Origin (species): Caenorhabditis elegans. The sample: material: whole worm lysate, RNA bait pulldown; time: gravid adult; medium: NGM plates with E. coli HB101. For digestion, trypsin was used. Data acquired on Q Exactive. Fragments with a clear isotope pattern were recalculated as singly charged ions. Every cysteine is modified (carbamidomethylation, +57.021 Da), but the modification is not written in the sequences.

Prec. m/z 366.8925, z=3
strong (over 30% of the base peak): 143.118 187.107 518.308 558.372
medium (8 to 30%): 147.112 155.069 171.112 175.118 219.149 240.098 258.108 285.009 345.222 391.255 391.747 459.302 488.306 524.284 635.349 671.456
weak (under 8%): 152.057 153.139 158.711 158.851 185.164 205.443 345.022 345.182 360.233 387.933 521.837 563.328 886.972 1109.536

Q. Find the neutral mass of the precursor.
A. From (m/z − 1.00728) × 3 we get 1097.656 Da.

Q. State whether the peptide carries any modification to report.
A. No, there is none to report.

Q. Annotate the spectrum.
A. a2 (143.118), y1 (147.112), b2 (171.112), y2-NH3 (187.107), internal-EQ-H2O (240.098), internal-EQ (258.108), y3 (360.233), y7-NH3²⁺ (391.747), y4 (459.302), y5 (558.372), y6 (671.456)

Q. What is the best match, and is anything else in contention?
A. GLEQIVVRGK
Match confidence: secure

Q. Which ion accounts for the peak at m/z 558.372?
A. m/z 558.372 corresponds to y5, i.e. the last 5 residues (VVRGK), charge 1+.

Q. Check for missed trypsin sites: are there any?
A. 1 skipped, after R8.

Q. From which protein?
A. Vitellogenin-6 (vit-6, P18948), residues 757 to 766.

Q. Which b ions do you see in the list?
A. b2.